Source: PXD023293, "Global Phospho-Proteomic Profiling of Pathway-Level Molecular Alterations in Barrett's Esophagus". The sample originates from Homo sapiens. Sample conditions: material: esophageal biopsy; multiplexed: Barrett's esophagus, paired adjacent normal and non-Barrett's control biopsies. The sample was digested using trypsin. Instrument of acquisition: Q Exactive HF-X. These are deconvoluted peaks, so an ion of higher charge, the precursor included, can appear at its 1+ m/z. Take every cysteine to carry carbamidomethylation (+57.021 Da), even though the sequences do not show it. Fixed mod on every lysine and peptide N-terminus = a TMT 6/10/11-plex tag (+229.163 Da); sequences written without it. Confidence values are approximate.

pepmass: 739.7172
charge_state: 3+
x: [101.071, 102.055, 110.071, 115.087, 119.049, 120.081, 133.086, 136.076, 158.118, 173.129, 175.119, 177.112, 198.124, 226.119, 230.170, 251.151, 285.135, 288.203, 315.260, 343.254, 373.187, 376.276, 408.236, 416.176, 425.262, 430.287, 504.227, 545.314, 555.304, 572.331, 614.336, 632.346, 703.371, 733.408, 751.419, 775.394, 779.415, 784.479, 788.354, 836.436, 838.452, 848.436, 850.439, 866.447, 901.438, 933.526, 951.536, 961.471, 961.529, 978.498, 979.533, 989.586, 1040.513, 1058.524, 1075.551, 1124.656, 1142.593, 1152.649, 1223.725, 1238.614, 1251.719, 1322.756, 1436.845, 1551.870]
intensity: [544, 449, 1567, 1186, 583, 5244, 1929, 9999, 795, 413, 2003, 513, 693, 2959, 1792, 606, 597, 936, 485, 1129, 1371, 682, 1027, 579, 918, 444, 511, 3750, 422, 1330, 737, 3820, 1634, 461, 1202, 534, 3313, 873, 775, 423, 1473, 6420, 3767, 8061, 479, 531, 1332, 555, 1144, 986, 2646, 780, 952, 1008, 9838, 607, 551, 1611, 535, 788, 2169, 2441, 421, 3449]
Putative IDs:
#1 LSDSFSLYPQFMFHLR	99%
Formula: C102[13C]4H154N23[15N]O26S
Bonds covered: 15 of 15
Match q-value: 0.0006
From protein: Protein transport protein Sec23B (SEC23B, Q15437)
Residues: 572-587
Taxon: Homo sapiens
Observed mass: 2216.130 Da
Order not fixed by the main ion series: none
Explained peaks:
  136.08 immonium Y
  1075.55 y(8)
  866.45 b(6)
  848.44 b(6)-H2O
  120.08 immonium F
  632.35 b(4)
  850.44 y(6)
  545.31 b(3)
  779.42 b(5)
  226.12 internal PQ
  979.53 b(7)
  175.12 y(1)
  230.17 tag ion
  703.37 y(5)
  110.07 immonium H
  838.45 a(6)
  373.19 internal PQF
  951.54 a(7)
  572.33 y(4)
  751.42 a(5)
  343.25 b(1)
  408.24 y(3)-NH3
  1058.52 y(8)-NH3
  978.50 y(7)
  288.20 y(2)
  425.26 y(3)
  1238.61 y(9)
  788.35 internal PQFMFH
  614.34 b(4)-H2O
  198.12 internal PQ-CO
  251.15 internal HL
  285.14 internal FH
  416.18 internal MFH
  961.47 y(7)-NH3
  1142.59 b(8)
  101.07 immonium Q
  504.23 internal PQFM
  315.26 a(1)
  430.29 b(2)
  555.30 y(4)-NH3